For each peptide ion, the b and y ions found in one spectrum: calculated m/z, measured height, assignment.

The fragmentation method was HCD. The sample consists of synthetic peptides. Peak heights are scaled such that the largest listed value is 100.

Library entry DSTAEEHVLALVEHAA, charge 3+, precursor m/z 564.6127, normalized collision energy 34
161.092  18 y_2, 203.066  64 b_2, 263.635  4 y_5++, 298.151  100 y_3, 304.114  7 b_3, 320.177  6 y_6++, 427.194  57 y_4, 526.262  66 y_5
530.301  38 y_10++, 594.822  22 y_11++, 639.346  42 y_6, 659.344  44 y_12++, 694.862  93 y_13++, 710.383  70 y_7, 745.386  63 y_14++, 770.295  9 b_7
788.902  4 y_15++, 823.467  71 y_8, 869.364  13 b_8, 922.536  26 y_9, 982.448  5 b_9, 1053.485  6 b_10, 1059.595  9 y_10

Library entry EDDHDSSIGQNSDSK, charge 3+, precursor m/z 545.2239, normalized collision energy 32
147.113  5 y_1, 234.145  30 y_2, 339.656  2 y_6++, 349.172  8 y_3, 368.167  1 y_7++, 393.630  2 b_7++, 424.709  1 y_8++, 497.163  4 b_4
550.247  51 y_5, 612.190  10 b_5, 678.305  14 y_6, 699.222  9 b_6, 735.327  100 y_7, 752.811  1 y_14++, 786.254  51 b_7, 848.411  4 y_8
899.338  7 b_8, 956.359  6 b_9, 1084.418  1 b_10

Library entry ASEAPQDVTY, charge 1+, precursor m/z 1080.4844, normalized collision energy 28
159.076  2 b_2, 283.129  2 y_2, 288.119  8 b_3, 359.156  10 b_4, 456.209  2 b_5, 497.224  2 y_4, 584.267  6 b_6, 625.283  1 y_5
699.294  14 b_7, 722.336  100 y_6, 793.373  11 y_7, 798.363  32 b_8, 899.411  9 b_9, 922.415  1 y_8

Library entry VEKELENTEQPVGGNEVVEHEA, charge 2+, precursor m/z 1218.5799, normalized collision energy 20
356.156  20 y_3, 357.213  2 b_3, 485.199  18 y_4, 486.256  6 b_4, 584.267  14 y_5, 599.340  10 b_5, 683.336  8 y_6, 728.383  21 b_6
812.378  4 y_7, 842.425  9 b_7, 926.421  7 y_8, 943.473  10 b_8, 983.443  8 y_9, 1040.464  47 y_10, 1040.477  47 y_19++, 1041.005  3 b_19++
1072.516  23 b_9, 1104.524  19 y_20++, 1109.535  26 b_20++, 1169.046  2 y_21++, 1174.056  52 b_21++, 1200.574  83 b_10, 1236.585  100 y_12, 1364.644  16 y_13
1396.695  25 b_12, 1453.717  3 b_13, 1594.734  8 y_15, 1624.781  2 b_15, 1708.777  9 y_16, 1837.820  7 y_17, 1852.892  5 b_17, 1951.961  9 b_18

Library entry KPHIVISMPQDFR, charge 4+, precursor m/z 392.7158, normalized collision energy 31
175.119  17 y_1, 226.155  7 b_2, 288.187  4 b_5++, 322.187  100 y_2, 331.666  12 y_5++, 344.729  6 b_6++, 363.214  6 b_3, 388.245  24 b_7++
437.214  40 y_3, 453.765  2 b_8++, 476.298  10 b_4, 565.273  19 y_4, 575.366  19 b_5, 662.326  26 y_5, 688.450  11 b_6, 775.482  24 b_7
906.523  4 b_8

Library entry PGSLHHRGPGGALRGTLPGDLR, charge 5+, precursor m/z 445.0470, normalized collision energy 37
155.081  9 b_2, 175.119  19 y_1, 242.114  14 b_3, 279.156  8 y_5++, 288.203  100 y_2, 355.198  3 b_4, 393.212  1 b_7++, 403.230  4 y_3
413.223  1 b_13+++, 428.246  4 y_13+++, 460.251  13 y_4, 465.257  1 b_14+++, 492.257  1 b_5, 517.947  3 b_16+++, 527.271  4 b_11++, 531.638  4 y_16+++
557.304  17 y_5, 562.789  1 b_12++, 577.324  9 y_17+++, 623.010  2 y_18+++, 641.865  10 y_13++, 670.388  1 y_6, 690.391  3 y_14++, 697.382  1 b_14++
718.902  6 y_15++, 771.436  2 y_7, 828.457  3 y_8

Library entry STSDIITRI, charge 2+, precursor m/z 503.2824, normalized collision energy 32
132.102  1 y_1, 189.087  48 b_2, 251.671  1 y_4++, 276.119  1 b_3, 288.203  7 y_2, 308.213  3 y_5++, 389.251  55 y_3, 391.146  19 b_4
437.735  2 b_8++, 459.766  1 y_8++, 502.335  100 y_4, 504.230  3 b_5, 615.419  53 y_5, 730.446  35 y_6, 817.478  92 y_7, 874.463  1 b_8
918.525  2 y_8

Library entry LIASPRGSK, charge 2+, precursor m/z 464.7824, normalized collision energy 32
147.113  41 y_1, 227.175  20 b_2, 316.180  3 y_6++, 351.698  6 y_7++, 408.240  6 y_8++, 544.320  10 y_5, 631.352  18 y_6, 702.389  100 y_7
815.473  13 y_8

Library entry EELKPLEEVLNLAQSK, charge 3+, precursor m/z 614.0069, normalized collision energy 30
147.113  9 y_1, 234.145  21 y_2, 259.092  15 b_2, 299.166  5 b_5++, 362.203  16 y_3, 372.177  4 b_3, 387.229  7 y_7++, 433.241  56 y_4
484.750  13 b_8++, 500.271  3 b_4, 534.285  5 b_9++, 546.325  38 y_5, 590.827  3 b_10++, 597.324  11 b_5, 660.367  100 y_6, 670.875  7 y_12++
704.390  4 b_12++, 710.408  8 b_6, 734.922  5 y_13++, 773.452  70 y_7, 791.464  8 y_14++, 839.451  7 b_7, 872.520  9 y_8, 968.494  34 b_8
1001.563  6 y_9, 1067.562  22 b_9

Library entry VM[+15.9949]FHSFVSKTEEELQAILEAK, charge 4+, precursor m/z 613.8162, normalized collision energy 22
147.113  4 y_1, 218.150  13 y_2, 287.184  10 y_5++, 322.703  11 y_6++, 347.193  11 y_3, 386.732  21 y_7++, 443.274  8 y_8++, 460.277  41 y_4
523.241  19 b_13+++, 560.936  44 b_14+++, 573.361  45 y_5, 603.622  48 b_15+++, 627.301  31 b_16+++, 644.398  100 y_6, 664.996  10 b_17+++, 772.456  43 y_7
784.359  89 b_13++, 840.901  57 b_14++, 864.407  4 b_7, 904.930  23 b_15++, 940.448  30 b_16++

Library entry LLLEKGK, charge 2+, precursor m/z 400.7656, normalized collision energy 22
147.113  9 y_1, 204.134  2 y_2, 227.175  34 b_2, 287.682  4 y_5++, 332.229  7 y_3, 340.259  3 b_3, 344.224  12 y_6++, 461.272  15 y_4
469.302  1 b_4, 574.356  100 y_5, 687.440  22 y_6

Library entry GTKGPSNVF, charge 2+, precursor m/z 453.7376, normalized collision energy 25
159.076  6 b_2, 166.086  96 y_1, 265.155  13 y_2, 287.171  3 b_3, 321.664  9 b_7++, 344.193  2 b_4, 371.198  10 b_8++, 528.278  4 b_6
620.304  2 y_6, 642.321  100 b_7, 741.389  62 b_8, 748.399  14 y_7

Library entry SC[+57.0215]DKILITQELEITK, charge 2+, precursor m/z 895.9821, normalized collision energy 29
147.113  49 y_1, 248.070  24 b_2, 248.160  36 y_2, 361.245  26 y_3, 363.097  27 b_3, 491.192  32 b_4, 604.276  75 b_5, 717.360  45 b_6
830.444  38 b_7, 860.472  18 y_7, 961.520  78 y_8, 1059.550  12 b_9, 1074.604  47 y_9, 1187.688  100 y_10, 1300.772  32 y_11, 1430.720  29 b_12

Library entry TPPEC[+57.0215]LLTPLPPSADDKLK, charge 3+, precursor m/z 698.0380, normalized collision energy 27
147.113  2 y_1, 199.108  4 b_2, 260.197  1 y_2, 388.292  1 y_3, 437.237  7 y_8++, 485.764  100 y_9++, 503.319  1 y_4, 585.234  1 b_5
590.832  4 y_11++, 641.356  2 y_12++, 689.383  2 y_6, 776.415  4 y_7, 811.402  12 b_7, 873.468  24 y_8, 912.450  19 b_8, 947.503  6 y_17++
970.520  47 y_9, 1009.502  1 b_9, 1083.604  1 y_10, 1122.586  16 b_10, 1180.657  6 y_11, 1281.705  1 y_12